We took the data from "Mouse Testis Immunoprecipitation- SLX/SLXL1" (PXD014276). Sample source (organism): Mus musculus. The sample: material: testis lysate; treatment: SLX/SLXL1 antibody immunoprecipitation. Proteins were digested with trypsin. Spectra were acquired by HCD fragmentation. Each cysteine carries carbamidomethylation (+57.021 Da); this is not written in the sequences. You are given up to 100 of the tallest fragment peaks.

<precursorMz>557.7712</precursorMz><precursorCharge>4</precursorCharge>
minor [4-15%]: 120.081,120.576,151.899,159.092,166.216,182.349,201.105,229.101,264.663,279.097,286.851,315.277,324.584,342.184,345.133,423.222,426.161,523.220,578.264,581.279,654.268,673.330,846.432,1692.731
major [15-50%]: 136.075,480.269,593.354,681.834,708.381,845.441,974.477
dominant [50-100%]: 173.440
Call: YDFPMLVTTWEHDLPAHR 99%
Modified residues: none | Theoretical neutral mass: 2227.0521 Da | Share of listed intensity explained: 59% | Bonds covered: 10 of 17 | Source protein: Interferon-inducible GTPase 5 (Irgc, Q8C262) | Protein positions: 222-239 | Protein's organism: Mus musculus | Order not shown by the fragments: Y1-D2, L6-V7, T8-W10, P15-R18
Assignments: [(120.081, "immonium F"), (136.075, "immonium Y"), (159.092, "immonium W"), (201.105, "int PM-CO"), (229.101, "int PM"), (279.097, "b2"), (342.184, "int PML"), (423.222, "y7(2+)"), (426.161, "b3"), (480.269, "y4"), (523.220, "b4"), (593.354, "y5"), (654.268, "b5"), (681.834, "y11(2+)"), (708.381, "y6"), (845.441, "y7"), (974.477, "y8")]